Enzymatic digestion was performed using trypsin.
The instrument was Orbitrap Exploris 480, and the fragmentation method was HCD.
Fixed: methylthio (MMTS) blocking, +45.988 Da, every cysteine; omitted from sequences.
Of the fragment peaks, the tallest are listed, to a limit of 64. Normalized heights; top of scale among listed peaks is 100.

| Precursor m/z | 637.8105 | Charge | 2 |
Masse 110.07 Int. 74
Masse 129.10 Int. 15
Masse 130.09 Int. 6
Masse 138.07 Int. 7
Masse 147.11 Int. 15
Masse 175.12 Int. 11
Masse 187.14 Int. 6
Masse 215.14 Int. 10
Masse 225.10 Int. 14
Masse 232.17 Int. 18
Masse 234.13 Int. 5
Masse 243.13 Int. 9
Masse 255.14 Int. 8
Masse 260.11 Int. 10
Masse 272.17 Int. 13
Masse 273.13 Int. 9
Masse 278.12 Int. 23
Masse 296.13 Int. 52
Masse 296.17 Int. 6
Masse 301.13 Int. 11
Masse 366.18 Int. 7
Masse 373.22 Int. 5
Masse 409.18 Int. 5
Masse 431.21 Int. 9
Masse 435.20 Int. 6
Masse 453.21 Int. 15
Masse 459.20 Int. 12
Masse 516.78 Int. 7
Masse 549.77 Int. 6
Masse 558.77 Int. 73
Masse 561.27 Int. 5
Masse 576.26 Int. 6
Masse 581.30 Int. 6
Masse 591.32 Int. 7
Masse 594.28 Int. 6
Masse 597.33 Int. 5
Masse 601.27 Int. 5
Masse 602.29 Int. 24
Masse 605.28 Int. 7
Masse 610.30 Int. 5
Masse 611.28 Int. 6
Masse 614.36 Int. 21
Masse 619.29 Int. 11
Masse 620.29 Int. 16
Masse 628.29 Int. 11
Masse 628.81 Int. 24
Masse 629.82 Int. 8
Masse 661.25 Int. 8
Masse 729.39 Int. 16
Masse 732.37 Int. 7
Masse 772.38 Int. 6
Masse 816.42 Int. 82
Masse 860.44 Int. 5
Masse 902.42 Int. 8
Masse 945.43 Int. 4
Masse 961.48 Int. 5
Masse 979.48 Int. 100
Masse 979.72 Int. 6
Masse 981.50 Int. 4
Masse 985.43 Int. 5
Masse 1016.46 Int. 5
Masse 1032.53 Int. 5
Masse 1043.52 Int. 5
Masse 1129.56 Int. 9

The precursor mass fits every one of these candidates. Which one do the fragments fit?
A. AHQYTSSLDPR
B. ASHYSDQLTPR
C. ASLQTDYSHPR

The answer is B. b and y ions matched: 4 for A, 12 for B and 4 for C.

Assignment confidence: 0.99
Fragment assignments: 175.12 (y1), 272.17 (y2), 373.22 (y3), 614.36 (y5), 729.39 (y6), 816.42 (y7), 979.48 (y8), 558.77 (y9 2+), 602.29 (y10 2+), 296.13 (b3), 459.20 (b4), 661.25 (b6), 255.14 (y2-NH3), 597.33 (y5-NH3), 961.48 (y8-H2O), 549.77 (y9-H2O 2+), 278.12 (b3-H2O), 985.43 (b9-H2O), 431.21 (a4), 628.81 (precursor-H2O 2+), 187.14 (internal LT-CO), 215.14 (internal LT), 225.10 (internal SH), 273.13 (internal HY-CO), 301.13 (internal HY), 110.07 (H immonium)